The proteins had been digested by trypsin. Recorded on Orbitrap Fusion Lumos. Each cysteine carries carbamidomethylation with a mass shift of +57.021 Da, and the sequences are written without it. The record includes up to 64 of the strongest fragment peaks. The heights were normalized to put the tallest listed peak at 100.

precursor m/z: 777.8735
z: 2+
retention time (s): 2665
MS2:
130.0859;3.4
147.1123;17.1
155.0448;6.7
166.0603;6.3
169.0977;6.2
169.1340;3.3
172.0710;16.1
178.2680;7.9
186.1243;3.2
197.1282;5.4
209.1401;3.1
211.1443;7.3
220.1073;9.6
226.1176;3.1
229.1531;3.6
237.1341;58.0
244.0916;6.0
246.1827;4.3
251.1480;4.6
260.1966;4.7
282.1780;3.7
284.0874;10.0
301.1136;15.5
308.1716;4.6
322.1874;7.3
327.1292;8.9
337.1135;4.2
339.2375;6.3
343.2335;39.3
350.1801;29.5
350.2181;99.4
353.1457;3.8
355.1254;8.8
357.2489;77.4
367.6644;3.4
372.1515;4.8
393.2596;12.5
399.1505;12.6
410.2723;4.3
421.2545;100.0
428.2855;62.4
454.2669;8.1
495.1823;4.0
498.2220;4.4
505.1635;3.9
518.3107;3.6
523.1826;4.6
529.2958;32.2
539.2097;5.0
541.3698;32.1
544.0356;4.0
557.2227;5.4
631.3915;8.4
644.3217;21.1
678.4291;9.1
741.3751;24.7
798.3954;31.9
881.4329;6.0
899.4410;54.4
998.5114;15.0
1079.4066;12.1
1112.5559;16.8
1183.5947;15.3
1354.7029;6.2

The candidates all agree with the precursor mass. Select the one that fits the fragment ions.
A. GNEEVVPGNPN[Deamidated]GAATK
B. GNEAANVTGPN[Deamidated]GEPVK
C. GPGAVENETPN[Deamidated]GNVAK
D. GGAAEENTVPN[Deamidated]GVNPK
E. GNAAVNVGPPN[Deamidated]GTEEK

B: GNEAANVTGPN[Deamidated]GEPVK. b and y ions matched in the spectrum: 3 for A, 14 for B, 1 for C, 1 for D and 2 for E.

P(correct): 99%
Fragment matches:
899.44,y9
343.23,y3
529.30,y5
798.40,y8
741.38,y7
644.32,y6
147.11,y1
1112.56,y11
172.07,b2
301.11,b3
1183.59,y12
998.51,y10
399.15,internal PN[Deamidated]GE
284.09,b3-17
327.13,internal GPN[Deamidated]G
355.13,b4-17
454.27,y4-18
155.04,b2-17
881.43,y9-18
372.15,b4
246.18,y2
229.15,y2-17
130.09,y1-17